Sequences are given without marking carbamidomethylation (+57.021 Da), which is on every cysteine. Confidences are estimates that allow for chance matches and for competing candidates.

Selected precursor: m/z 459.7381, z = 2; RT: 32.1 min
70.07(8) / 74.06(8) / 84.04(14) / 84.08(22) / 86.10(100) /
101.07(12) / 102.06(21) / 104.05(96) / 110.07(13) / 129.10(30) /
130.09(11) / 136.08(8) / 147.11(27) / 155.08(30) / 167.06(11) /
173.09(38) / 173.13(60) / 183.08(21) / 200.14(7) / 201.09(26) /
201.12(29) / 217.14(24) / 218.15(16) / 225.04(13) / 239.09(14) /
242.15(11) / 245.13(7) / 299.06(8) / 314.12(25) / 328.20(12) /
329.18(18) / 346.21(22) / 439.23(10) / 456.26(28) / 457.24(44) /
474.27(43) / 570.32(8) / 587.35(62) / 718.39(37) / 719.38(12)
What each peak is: y1 +K at 147.11, y2 +A at 218.15, y3 +Q at 346.21, y4 +Q at 474.27, y5 +L at 587.35, y6 +M at 718.39, b2 +EA at 201.09, y1-H2O at 129.10, y1-NH3 at 130.09, y2-H2O at 200.14, y2-NH3 at 201.12, y3-H2O at 328.20, y3-NH3 at 329.18, y4-H2O at 456.26, y4-NH3 at 457.24, y5-NH3 at 570.32, b2-H2O at 183.08, b3-H2O at 314.12, a1 at 102.06, a2 at 173.09, internal ML-CO at 217.14, internal LQ at 242.15, internal ML at 245.13, imm(E-H2O) at 84.04, imm(K-NH3) at 84.08, imm(L/I) at 86.10, imm(Q) at 101.07, imm(M) at 104.05
Suggested sequence: EAMLQQAK (0.99)
PTMs: none
Elemental formula: C38H67N11O13S
Calculated mass: 917.4641 Da
Share of listed intensity explained: 81%
Bonds covered: 6 of 7
Organism: Drosophila melanogaster
Precursor neutral mass: 917.462 Da
Residues the ladder does not order: E1-A2

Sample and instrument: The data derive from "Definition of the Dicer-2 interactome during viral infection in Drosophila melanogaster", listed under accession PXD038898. Sample organism: Drosophila melanogaster. Conditions of this sample: material: whole adult flies; extract: anti-GFP immunoprecipitate. Protease: trypsin. These spectra were measured on Q Exactive.